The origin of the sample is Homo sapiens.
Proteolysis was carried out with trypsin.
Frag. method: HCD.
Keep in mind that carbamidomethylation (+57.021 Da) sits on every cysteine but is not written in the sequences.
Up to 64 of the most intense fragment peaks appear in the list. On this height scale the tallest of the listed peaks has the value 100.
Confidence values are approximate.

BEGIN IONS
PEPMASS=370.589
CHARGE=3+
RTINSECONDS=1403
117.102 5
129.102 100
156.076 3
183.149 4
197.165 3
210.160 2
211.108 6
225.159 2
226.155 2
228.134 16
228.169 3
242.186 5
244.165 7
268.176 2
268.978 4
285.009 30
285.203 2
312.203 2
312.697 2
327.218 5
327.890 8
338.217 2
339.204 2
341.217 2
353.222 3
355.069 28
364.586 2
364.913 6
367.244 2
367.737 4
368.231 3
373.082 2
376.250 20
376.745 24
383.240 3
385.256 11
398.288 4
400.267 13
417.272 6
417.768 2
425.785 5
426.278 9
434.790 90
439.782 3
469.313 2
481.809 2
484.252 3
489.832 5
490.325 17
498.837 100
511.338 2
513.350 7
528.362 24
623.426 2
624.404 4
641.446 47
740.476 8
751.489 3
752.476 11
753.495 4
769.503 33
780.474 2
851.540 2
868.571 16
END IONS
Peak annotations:
| m/z | ion |
|---|---|
| 244.165 | y2 |
| 400.267 | y3 |
| 528.362 | y4 |
| 641.446 | y5 |
| 769.503 | y6 |
| 385.256 | y6^2 |
| 868.571 | y7 |
| 434.790 | y7^2 |
| 498.837 | y8^2 |
| 242.186 | b2 |
| 469.313 | b4 |
| 129.102 | y1-H2O |
| 383.240 | y3-NH3 |
| 511.338 | y4-NH3 |
| 752.476 | y6-NH3 |
| 376.745 | y6-NH3^2 |
| 851.540 | y7-NH3 |
| 426.278 | y7-NH3^2 |
| 490.325 | y8-NH3^2 |
| 225.159 | b2-NH3 |
| 226.155 | b4-H2O^2 |
| 364.586 | precursor-H2O^3 |
| 364.913 | precursor-NH3^3 |
| 228.134 | int(VQ) |
| 228.169 | int(KV) |
| 285.203 | int(KR) |
| 341.217 | int(VQL) |
| 398.288 | int(LKR) |
Possible identities:
#1 LKVQLKRPK (confidence 99%)
Modifications: none
Molecular formula: C51H96N16O11
Calculated monoisotopic mass: 1108.7444 Da
Cleavages seen: 7 of 8
Order not fixed by the main ion series: P8-K9